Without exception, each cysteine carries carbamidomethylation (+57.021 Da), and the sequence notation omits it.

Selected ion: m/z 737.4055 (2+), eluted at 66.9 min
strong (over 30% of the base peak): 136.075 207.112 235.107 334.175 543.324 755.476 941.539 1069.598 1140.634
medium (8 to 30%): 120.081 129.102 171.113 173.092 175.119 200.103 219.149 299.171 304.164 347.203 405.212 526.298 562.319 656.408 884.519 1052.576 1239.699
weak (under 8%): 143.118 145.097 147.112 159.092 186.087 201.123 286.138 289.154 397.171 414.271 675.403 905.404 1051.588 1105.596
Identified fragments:
175.119  y_1
347.203  y_3
543.324  y_5
656.408  y_6
755.476  y_7
884.519  y_8
941.539  y_9
1069.598  y_10
1140.634  y_11
1239.699  y_12
235.107  b_2
334.175  b_3
405.212  b_4
526.298  y_5-NH3
1051.588  y_10-H2O
1052.576  y_10-NH3
207.112  a_2
143.118  int(VA-CO)
145.097  int(AT-CO)
171.113  int(VA)
173.092  int(AT)
186.087  int(QG)
200.103  int(AQ)
286.138  int(GEV)
299.171  int(VAQ)
136.075  immonium Y
Proposed peptide: AYVAQGEVLPVATR, 0.99
Elemental formula: C66H108N18O20; Calculated mass: 1472.7987 Da; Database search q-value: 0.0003; Residues whose order the peaks leave open: A1-Y2, P10-V11, A12-T13

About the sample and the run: Sample conditions: organism: human gut metagenome; material: feces. Cleaved with trypsin. Tandem mass spectra were obtained on Q Exactive HF.